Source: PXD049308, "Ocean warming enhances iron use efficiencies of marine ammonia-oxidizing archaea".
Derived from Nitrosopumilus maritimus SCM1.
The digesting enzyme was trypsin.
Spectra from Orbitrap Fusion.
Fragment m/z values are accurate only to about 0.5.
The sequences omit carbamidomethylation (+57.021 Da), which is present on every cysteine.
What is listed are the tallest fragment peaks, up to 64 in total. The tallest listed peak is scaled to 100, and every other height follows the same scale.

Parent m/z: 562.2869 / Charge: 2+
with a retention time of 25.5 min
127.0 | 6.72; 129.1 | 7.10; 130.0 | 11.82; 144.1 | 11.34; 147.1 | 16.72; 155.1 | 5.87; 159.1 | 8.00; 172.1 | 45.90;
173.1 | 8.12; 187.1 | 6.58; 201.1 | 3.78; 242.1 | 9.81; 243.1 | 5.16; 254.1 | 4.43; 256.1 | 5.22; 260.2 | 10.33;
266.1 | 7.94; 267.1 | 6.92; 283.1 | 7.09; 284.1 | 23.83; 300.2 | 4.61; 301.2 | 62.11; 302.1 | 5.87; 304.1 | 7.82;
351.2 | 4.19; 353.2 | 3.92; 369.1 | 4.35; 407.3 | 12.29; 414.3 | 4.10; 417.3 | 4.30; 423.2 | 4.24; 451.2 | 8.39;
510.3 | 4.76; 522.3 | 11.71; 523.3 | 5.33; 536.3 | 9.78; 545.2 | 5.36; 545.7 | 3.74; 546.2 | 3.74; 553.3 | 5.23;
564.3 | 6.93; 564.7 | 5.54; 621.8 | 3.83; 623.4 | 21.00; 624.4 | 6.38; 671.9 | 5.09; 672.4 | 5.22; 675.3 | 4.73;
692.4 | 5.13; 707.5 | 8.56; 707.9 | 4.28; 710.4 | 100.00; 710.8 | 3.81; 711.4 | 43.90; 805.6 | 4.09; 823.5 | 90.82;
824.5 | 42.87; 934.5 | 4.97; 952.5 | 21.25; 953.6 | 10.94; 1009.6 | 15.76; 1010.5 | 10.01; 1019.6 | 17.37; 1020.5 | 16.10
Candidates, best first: {"NGELSTDFLK": "99%"}
Calculated mass: 1122.5557 Da; Bonds covered: 9 of 9; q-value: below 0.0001
Assigned peaks: 129.1 -> y1-H2O+; 130.0 -> y1-NH3+; 144.1 -> a2+; 147.1 -> y1+; 155.1 -> b2-NH3+; 172.1 -> b2+; 260.2 -> y2+; 283.1 -> b3-H2O+; 284.1 -> b3-NH3+; 301.2 -> b3+; 407.3 -> y3+; 414.3 -> b4+; 522.3 -> y4+; 523.3 -> y4+ isotope; 553.3 -> precursor-H2O++; 623.4 -> y5+; 624.4 -> y5+ isotope; 692.4 -> y6-H2O+; 710.4 -> y6+; 823.5 -> y7+; 824.5 -> y7+ isotope; 934.5 -> y8-H2O+; 952.5 -> y8+; 953.6 -> y8+ isotope; 1009.6 -> y9+; 1010.5 -> y9+ isotope